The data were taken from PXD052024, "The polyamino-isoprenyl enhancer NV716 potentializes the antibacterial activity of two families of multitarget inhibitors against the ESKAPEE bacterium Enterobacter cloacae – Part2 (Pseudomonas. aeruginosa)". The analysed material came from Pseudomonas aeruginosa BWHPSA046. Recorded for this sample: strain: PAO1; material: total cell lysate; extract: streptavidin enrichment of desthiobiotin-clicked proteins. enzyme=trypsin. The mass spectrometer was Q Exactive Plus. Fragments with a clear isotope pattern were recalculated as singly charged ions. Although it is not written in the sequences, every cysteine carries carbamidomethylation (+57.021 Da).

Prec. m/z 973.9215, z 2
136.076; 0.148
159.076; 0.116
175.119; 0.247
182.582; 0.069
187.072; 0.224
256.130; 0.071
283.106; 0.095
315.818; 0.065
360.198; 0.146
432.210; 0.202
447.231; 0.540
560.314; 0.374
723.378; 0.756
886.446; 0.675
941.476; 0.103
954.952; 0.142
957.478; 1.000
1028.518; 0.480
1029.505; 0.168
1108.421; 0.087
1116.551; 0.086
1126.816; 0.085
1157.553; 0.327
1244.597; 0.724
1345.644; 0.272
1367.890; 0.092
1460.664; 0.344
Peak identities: y1 +R = 175.119, y3 +AN = 360.198, y4 +S = 447.231, y5 +L = 560.314, y6 +Y = 723.378, y7 +Y = 886.446, y8 +A = 957.478, y9 +A = 1028.518, y10 +E = 1157.553, y11 +S = 1244.597, y12 +T = 1345.644, y13 +D = 1460.664, b2 +DA = 187.072, a2 = 159.076, immonium Y = 136.076
Plausible peptides:
1. DAEGNDTSEAAYYLSANR 99%
Chemical formula: C80H119N23O34 | Matched intensity: 83%